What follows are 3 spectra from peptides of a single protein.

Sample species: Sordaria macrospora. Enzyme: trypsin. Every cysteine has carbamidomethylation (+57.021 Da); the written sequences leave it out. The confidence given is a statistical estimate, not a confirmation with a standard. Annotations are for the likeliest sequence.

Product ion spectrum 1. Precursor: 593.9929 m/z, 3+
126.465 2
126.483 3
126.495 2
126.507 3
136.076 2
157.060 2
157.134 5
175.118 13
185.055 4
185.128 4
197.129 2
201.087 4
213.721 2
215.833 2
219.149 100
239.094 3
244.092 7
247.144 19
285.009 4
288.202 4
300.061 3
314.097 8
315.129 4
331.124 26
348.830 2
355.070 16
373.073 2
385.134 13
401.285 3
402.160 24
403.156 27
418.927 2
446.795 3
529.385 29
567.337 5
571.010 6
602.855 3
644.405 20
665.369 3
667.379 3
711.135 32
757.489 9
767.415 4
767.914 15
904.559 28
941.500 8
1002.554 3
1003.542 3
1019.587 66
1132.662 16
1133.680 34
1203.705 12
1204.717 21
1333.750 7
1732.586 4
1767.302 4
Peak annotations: {"157.134": "int AI-CO", "175.118": "y_1", "185.128": "int AI", "201.087": "int EA", "219.149": "a_2", "244.092": "int NE", "247.144": "b_2", "288.202": "y_2", "315.129": "int NEA", "331.124": "int SNE", "401.285": "y_3", "402.160": "int SNEA", "529.385": "y_4", "644.405": "y_5", "757.489": "y_6", "767.415": "y_13^2", "904.559": "y_7", "1002.554": "y_8-NH3", "1019.587": "y_8", "1132.662": "y_9", "1203.705": "y_10"}
Top hit: FVSNEAIDFLDKLLR
Confidence in the match: very high

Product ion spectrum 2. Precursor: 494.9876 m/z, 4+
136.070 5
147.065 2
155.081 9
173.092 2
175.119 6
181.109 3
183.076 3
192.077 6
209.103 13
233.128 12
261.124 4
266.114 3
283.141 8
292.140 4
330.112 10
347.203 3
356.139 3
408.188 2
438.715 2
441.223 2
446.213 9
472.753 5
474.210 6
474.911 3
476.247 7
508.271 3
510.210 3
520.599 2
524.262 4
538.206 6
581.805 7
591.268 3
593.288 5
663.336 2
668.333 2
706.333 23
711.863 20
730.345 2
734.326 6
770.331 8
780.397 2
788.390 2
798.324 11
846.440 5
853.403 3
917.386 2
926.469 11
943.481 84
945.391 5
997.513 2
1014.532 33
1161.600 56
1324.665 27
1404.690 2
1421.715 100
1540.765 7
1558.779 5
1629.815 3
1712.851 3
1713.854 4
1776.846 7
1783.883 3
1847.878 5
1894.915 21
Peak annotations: {"173.092": "a_2", "175.119": "y_1", "181.109": "int AH-CO", "183.076": "b_2-H2O", "209.103": "int AH", "233.128": "int PY-CO", "261.124": "int PY", "330.112": "b_3-H2O", "347.203": "y_3", "356.139": "int M[Oxidation]AH", "476.247": "y_4", "538.206": "b_5-H2O", "591.268": "y_5", "668.333": "int PVRDEA", "730.345": "y_6-NH3", "798.324": "b_7-H2O", "846.440": "y_7", "926.469": "y_8-NH3", "945.391": "b_8-H2O", "997.513": "y_9-NH3", "1014.532": "y_9", "1161.600": "y_10", "1324.665": "y_11", "1404.690": "y_12-NH3", "1421.715": "y_12", "1540.765": "y_13-H2O", "1558.779": "y_13", "1629.815": "y_14", "1712.851": "y_15-CH4SO", "1713.854": "y_15-CH4SO 13C", "1776.846": "y_15", "1783.883": "y_16-CH4SO", "1847.878": "y_16"}
Top hit: EAM[Oxidation]AHPYFAPVRDEATR
Confidence in the match: very high

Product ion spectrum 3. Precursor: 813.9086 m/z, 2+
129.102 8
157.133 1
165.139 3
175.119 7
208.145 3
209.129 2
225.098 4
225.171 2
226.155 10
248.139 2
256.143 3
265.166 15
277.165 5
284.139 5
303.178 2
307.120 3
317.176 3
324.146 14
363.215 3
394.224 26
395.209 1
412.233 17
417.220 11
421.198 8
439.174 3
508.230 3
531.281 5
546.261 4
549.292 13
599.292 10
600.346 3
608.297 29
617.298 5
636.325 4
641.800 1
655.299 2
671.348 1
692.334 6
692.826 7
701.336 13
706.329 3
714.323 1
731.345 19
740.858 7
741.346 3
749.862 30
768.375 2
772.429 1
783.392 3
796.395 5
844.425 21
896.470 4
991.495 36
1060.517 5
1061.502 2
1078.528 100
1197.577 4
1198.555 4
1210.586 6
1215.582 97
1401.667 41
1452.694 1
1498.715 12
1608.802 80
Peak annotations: {"175.119": "y_1", "208.145": "b_2-H2O", "209.129": "b_2-NH3", "225.098": "int HS", "226.155": "b_2", "256.143": "int PW-CO", "284.139": "int PW", "303.178": "y_2", "324.146": "int WH", "394.224": "b_3-H2O", "395.209": "b_3-NH3", "412.233": "b_3", "417.220": "y_3", "421.198": "int PWH", "508.230": "int PWHS", "531.281": "b_4-H2O", "546.261": "y_4", "549.292": "b_4", "599.292": "y_5-H2O", "608.297": "y_10^2", "617.298": "y_5", "636.325": "b_5", "655.299": "int PWHSF", "692.334": "y_11-H2O^2", "692.826": "y_11-NH3^2", "701.336": "y_11^2", "731.345": "y_6", "740.858": "y_12-H2O^2", "741.346": "y_12-NH3^2", "749.862": "y_12^2", "783.392": "b_6", "844.425": "y_7", "896.470": "b_7", "991.495": "y_8", "1060.517": "y_9-H2O", "1061.502": "y_9-NH3", "1078.528": "y_9", "1197.577": "y_10-H2O", "1198.555": "y_10-NH3", "1215.582": "y_10", "1401.667": "y_11", "1452.694": "b_12", "1498.715": "y_12"}
Top hit: KPWHSFINAENQR
Confidence in the match: very high

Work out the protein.
Casein kinase II subunit alpha (SMACR_02854, A0A8S8ZX55).

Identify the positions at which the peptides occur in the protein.
KPWHSFINAENQR (272-284), FVSNEAIDFLDKLLR (285-299), EAMAHPYFAPVRDEATR (310-326).

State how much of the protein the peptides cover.
That is 45 of 336 residues, so 13%.